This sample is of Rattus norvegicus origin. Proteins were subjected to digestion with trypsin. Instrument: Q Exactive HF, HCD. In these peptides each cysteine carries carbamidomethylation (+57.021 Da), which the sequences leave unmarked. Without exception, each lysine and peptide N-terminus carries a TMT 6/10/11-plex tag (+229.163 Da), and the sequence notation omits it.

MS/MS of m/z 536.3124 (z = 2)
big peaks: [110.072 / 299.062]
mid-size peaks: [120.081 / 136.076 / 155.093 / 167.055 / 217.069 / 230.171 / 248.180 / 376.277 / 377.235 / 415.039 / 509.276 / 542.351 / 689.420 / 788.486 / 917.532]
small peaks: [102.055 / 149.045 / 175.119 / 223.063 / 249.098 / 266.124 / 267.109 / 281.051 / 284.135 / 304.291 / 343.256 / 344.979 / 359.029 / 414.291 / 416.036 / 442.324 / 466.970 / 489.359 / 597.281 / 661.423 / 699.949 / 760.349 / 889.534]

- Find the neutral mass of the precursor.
  Mass (neutral) 1070.610 Da, computed as (m/z − 1.00728) × 2.

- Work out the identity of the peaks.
  immonium H	110.072
immonium F	120.081
cleaved tag	230.171
y2-H2O	266.124
y2-NH3	267.109
y2	284.135
b1	343.256
b2	414.291
b3	542.351
a4	661.423
b4	689.420
b5	788.486

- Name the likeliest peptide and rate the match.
  1. LAQFVQH [highly likely]

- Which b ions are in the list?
  b1, b2, b3, b4 and b5.